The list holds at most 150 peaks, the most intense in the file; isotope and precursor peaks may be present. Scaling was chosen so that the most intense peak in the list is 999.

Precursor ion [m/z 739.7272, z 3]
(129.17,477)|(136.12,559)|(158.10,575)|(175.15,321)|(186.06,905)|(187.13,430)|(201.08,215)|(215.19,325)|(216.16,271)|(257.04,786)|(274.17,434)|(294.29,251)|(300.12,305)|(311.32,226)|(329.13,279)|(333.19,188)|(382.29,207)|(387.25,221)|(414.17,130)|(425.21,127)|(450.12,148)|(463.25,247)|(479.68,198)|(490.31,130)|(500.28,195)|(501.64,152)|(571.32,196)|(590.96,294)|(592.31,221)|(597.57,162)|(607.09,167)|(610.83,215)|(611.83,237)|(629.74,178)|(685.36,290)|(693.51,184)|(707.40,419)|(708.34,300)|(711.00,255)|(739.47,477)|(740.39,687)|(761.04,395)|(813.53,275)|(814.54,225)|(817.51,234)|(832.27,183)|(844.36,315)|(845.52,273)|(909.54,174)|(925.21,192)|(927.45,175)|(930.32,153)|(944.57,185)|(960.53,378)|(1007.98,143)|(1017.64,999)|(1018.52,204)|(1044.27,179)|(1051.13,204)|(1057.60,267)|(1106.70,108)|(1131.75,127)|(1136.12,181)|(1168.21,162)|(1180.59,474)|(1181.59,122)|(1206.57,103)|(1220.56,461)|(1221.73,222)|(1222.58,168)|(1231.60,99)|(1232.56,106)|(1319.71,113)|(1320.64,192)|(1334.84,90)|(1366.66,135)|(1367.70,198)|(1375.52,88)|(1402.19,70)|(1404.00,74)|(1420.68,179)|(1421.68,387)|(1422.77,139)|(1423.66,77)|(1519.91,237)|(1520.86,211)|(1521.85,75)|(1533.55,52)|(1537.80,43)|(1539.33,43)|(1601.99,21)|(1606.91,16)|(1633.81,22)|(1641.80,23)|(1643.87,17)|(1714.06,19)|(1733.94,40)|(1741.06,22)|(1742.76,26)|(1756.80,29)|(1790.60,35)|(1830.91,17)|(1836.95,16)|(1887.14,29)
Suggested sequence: NAALNTIVTVYNVHGEQVFK, secure, 99%
Calculated monoisotopic mass: 2216.1590 Da
Precursor error: +0.4 ppm
Backbone bonds with an ion: 10 of 19
Precursor neutral mass: 2216.160 Da
Stretches of unproven order: N1-A2, L4-N5, T6-V8, N12-V13, G15-V18, F19-K20
Identified fragments: b3++ or y1-H2O+ at 129.17, imm Y at 136.12, a2+ at 158.10, b2+ at 186.06, b3+ at 257.04, y2+ at 294.29, b10-H2O++ at 490.31, y10++ at 610.83, y6+ at 707.40, y12++ at 711.00, y7+ at 844.36, y9+ at 1057.60, y10+ at 1220.56, y10+ isotope at 1221.73, y11+ at 1319.71, y12+ at 1420.68, y15+ at 1733.94

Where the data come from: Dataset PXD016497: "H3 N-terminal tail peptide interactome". organism=Xenopus laevis. The sample: material: egg extract; extract: biotinylated H3.3 N-terminal tail peptide pull-down, streptavidin beads. The proteins had been digested by trypsin. Spectra from Orbitrap Fusion, fragmentation method HCD. Fragment m/z values are accurate only to about 0.5.